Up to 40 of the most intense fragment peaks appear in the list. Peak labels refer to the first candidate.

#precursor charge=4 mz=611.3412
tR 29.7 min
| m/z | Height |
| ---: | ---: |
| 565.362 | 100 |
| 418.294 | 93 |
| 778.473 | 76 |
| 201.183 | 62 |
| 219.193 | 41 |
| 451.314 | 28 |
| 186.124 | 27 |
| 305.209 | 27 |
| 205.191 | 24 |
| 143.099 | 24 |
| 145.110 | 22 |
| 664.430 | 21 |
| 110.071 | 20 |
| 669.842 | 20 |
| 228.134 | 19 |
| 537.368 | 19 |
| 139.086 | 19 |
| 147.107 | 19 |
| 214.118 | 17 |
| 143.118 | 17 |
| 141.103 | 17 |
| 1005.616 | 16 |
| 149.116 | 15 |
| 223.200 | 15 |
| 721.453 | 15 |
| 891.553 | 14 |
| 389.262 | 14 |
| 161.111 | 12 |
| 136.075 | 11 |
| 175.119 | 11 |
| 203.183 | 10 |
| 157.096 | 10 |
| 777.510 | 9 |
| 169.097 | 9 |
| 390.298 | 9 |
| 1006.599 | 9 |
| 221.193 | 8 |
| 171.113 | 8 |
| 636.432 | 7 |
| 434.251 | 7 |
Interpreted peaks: y1 +K[+304.2054] (451.314), y4 +GLR (777.510), y4++ (389.262), y9++ (669.842), b1 +[+304.2054]-L (418.294), b2 +F (565.362), b3 +V (664.430), b4 +G (721.453), b5 +G (778.473), b6 +L (891.553), b7 +N (1005.616), a1 (390.298), a2 (537.368), a3 (636.432), internal GL-CO (143.118), internal VG (157.096), internal GL (171.113), internal NV-CO (186.124), internal NV (214.118), internal LN (228.134), intact tag (305.209)
Sequences that fit:
* [+304.2054]-LFVGGLNVDTDDDGLRK[+304.2054] (very strong, 99%)
Molecular formula: C93[13C]14H176N28[15N]2O34; Precursor mass error: -0.8 ppm; Explained intensity: 61%; Bond coverage: 10 of 16; Protein's organism: Acanthochromis polyacanthus; Measured neutral mass: 2441.336 Da

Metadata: Species sampled: Acanthochromis polyacanthus. Sample conditions: material: whole brain; time: juvenile, 5 weeks old; extract: protein, tryptic peptides, SCX fractionated; mixed channels: control and elevated CO2 (short-term, long-term, inter-generational) for sensitive and tolerant parental phenotypes. Digestion protease: trypsin. Mass spectrometer: Q Exactive HF.